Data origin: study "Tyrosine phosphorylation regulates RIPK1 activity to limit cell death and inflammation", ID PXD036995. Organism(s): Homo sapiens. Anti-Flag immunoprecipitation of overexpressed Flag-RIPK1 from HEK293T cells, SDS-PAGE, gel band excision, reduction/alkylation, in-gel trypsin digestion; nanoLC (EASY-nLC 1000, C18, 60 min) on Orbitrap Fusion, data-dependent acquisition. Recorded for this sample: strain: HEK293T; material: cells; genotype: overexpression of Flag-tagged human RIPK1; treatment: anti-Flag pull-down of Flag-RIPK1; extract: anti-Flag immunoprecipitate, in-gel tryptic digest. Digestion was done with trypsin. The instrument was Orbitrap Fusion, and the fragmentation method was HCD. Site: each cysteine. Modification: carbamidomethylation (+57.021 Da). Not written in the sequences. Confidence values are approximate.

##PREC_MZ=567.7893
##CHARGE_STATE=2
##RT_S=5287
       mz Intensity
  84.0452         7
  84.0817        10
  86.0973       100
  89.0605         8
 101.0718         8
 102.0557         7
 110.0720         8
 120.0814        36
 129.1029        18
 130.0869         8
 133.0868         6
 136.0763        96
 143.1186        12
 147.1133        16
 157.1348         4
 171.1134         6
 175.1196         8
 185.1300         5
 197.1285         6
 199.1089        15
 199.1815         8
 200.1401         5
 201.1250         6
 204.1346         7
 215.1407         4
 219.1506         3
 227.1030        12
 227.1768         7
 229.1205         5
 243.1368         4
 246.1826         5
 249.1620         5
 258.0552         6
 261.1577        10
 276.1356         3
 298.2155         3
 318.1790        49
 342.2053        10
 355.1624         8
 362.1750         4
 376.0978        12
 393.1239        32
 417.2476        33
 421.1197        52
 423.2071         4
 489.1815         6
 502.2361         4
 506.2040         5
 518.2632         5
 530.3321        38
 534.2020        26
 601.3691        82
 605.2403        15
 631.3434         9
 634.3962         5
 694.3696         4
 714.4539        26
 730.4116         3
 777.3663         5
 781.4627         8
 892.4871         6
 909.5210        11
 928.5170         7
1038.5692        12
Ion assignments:
147.1133	y1 +K
204.1346	y2 +G
261.1577	y3 +G
318.1790	y4 +G
417.2476	y5 +V
530.3321	y6 +L
601.3691	y7 +A
714.4539	y8 +L
258.0552	b2 +CN[Ammonia-loss]
421.1197	b3 +Y
534.2020	b4 +L
605.2403	b5 +A
129.1029	y1-H2O
130.0869	y1-NH3
393.1239	a3
157.1348	int. LA-CO
185.1300	int. LA
298.2155	int. LAL
84.0817	immonium K-NH3
86.0973	immonium L/I
136.0763	immonium Y
Putative peptide: CN[Ammonia-loss]YLALVGGGK
Estimated confidence: fair